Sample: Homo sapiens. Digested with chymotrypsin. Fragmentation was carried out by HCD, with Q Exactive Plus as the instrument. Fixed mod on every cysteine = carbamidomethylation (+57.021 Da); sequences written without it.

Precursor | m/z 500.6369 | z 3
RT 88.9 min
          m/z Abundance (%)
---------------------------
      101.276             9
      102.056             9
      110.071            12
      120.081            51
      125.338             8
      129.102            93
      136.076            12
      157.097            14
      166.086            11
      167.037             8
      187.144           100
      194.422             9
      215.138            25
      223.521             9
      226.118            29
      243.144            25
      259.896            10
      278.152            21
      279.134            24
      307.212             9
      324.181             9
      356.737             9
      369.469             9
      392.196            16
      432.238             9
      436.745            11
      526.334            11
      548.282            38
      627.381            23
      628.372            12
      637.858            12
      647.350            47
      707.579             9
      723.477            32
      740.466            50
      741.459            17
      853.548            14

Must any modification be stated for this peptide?
No.

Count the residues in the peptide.
It has 14 residues.

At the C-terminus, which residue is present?
Methionine (M)

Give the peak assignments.
int. GV-CO at 129.102, int. GV at 157.097, a2 at 187.144, b2 at 215.138, int. NK at 243.144, y2 at 278.152, y6(2+) at 324.181, y3 at 392.196, y5 at 548.282, b6 at 627.381, y6 at 647.350, b7 at 740.466, b8 at 853.548

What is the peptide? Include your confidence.
TLGVKQLIVGVNKM [99%]

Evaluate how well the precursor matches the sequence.
m/z (calc) = 500.6374; error = -1.1 ppm.